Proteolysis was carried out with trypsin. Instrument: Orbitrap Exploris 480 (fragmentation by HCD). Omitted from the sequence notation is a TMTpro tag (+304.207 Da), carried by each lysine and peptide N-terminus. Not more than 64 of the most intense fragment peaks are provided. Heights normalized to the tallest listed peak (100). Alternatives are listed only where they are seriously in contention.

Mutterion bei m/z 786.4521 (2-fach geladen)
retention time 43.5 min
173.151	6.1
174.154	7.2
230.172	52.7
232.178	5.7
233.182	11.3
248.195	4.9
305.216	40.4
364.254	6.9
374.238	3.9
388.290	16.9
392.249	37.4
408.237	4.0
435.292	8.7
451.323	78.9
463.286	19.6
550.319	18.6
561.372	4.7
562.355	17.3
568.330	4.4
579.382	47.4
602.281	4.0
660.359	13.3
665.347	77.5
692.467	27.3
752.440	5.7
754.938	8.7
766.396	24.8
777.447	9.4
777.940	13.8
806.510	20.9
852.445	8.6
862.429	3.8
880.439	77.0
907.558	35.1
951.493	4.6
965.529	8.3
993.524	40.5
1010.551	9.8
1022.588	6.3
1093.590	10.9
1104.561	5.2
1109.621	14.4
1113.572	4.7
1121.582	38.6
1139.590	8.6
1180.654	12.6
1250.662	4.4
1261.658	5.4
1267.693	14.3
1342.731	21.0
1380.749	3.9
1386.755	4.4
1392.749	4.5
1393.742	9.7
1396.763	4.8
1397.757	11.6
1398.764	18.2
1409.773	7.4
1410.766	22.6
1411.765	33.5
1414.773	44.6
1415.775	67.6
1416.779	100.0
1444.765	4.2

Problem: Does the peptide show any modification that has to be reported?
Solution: Negative.

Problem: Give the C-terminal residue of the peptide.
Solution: K, that is, lysine.

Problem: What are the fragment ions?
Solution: {"451.323": "y1 +K", "579.382": "y2 +Q", "692.467": "y3 +L", "806.510": "y4 +N", "907.558": "y5 +T", "1022.588": "y6 +D", "1109.621": "y7 +S", "1180.654": "y8 +A", "392.249": "b1 +S", "463.286": "b2 +A", "550.319": "b3 +S", "665.347": "b4 +D", "766.396": "b5 +T", "880.439": "b6 +N", "993.524": "b7 +L", "1121.582": "b8 +Q", "561.372": "y2-18", "562.355": "y2-17", "862.429": "b6-18", "1104.561": "b8-17", "364.254": "a1", "435.292": "a2", "852.445": "a6", "965.529": "a7", "1093.590": "a8", "777.447": "precursor-18(2+)", "777.940": "precursor-17(2+)", "305.216": "whole tag"}

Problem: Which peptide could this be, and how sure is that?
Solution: SASDTNLQK
Match confidence: secure, 99%

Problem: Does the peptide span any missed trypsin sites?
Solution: Missed cleavages: none.